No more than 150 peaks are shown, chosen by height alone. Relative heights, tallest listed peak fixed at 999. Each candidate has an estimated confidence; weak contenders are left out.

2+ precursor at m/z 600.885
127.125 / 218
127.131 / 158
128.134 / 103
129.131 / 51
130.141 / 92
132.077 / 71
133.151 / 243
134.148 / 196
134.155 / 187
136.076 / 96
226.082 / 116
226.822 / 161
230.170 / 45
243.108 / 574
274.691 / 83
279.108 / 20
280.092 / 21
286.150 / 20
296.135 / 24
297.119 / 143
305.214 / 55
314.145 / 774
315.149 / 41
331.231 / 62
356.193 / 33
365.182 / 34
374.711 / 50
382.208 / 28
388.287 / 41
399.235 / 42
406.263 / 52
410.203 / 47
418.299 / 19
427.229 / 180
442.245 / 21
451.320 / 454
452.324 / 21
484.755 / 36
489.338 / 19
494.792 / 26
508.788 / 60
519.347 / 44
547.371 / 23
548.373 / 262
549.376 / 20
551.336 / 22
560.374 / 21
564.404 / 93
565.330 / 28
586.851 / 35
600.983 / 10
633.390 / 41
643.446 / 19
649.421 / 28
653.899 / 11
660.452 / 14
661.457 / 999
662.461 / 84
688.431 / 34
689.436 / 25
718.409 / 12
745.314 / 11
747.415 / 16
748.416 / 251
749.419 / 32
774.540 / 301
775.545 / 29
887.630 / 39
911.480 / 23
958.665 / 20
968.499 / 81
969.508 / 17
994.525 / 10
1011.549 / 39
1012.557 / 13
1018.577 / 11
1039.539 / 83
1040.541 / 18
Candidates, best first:
1. NQAILPLK[TMTpro] [confident, 99%]
Modifications: a TMTpro tag on K8 | Elemental formula: C49[13C]7H98N12[15N]2O14 | Explained intensity: 71% | Bonds covered: 6 of 7 | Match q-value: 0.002 | Observed mass: 1199.755 Da | Order not fixed by the main ion series: N1-Q2
Peak identities: 127.13 tag reporter, 127.13 tag reporter, 128.13 tag reporter, 129.13 tag reporter, 130.14 tag reporter, 133.15 tag reporter, 134.15 tag reporter, 134.16 tag reporter, 226.08 b2-NH3, 243.11 b2, 286.15 a3, 296.14 b3-H2O, 297.12 b3-NH3, 305.21 whole tag, 314.15 b3, 315.15 b3 isotope, 399.24 a4, 410.20 b4-NH3, 427.23 b4, 451.32 y1, 452.32 y1 isotope, 547.37 y2-NH3, 564.40 y2, 643.45 y3-H2O, 661.46 y3, 662.46 y3 isotope, 774.54 y4, 775.55 y4 isotope, 887.63 y5, 958.67 y6

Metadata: Digestion was done with trypsin. Which instrument? Orbitrap Fusion Lumos.